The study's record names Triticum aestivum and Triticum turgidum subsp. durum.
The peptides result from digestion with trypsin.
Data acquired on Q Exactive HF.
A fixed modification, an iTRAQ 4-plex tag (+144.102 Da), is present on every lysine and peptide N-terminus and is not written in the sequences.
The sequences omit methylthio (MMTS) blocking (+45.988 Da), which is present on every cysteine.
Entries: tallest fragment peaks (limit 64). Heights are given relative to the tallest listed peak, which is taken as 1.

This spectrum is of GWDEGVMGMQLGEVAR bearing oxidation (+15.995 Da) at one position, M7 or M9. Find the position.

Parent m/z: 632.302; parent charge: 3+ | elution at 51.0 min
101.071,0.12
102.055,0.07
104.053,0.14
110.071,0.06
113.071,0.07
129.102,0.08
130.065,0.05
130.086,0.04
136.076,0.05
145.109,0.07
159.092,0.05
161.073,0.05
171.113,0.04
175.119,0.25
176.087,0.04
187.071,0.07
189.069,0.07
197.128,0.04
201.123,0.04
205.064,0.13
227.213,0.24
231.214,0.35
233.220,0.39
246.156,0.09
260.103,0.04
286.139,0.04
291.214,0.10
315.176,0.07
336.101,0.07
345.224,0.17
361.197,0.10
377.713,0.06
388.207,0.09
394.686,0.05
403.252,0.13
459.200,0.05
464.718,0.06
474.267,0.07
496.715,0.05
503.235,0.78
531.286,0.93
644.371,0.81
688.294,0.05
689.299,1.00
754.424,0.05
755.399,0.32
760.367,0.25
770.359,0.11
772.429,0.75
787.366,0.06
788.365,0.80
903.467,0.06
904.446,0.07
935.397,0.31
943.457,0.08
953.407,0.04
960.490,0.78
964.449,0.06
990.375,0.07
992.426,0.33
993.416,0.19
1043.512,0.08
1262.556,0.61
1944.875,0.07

Modification site M7, peptide GWDEGVM[Oxidation]GMQLGEVAR. ion(s): b7 at 935.397, y9 at 960.490 and b8 at 992.426 | fits: M7 | does not fit: M9.

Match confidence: 99%
Peak labels: immonium Q (101.07); immonium E (102.06); immonium M (104.05); tag ion (145.11); immonium W (159.09); int(GM-CO) (161.07); int(LG) (171.11); y1 (175.12); int(EG) (187.07); int(GM) (189.07); int(M[Oxidation]G) (205.06); y2 (246.16); int(MQ) (260.10); int(EGV) (286.14); int(M[Oxidation]GM) (336.10); y3 (345.22); y7-H2O(2+) (377.71); b2 (388.21); y4 (474.27); b3 (503.24); y5 (531.29); y6 (644.37); b5 (689.30); y7-H2O (754.42); y7-NH3 (755.40); a6 (760.37); b6-H2O (770.36); y7 (772.43); b6 (788.37); y8 (903.47); b7 (935.40); y9-NH3 (943.46); y9 (960.49); b8 (992.43)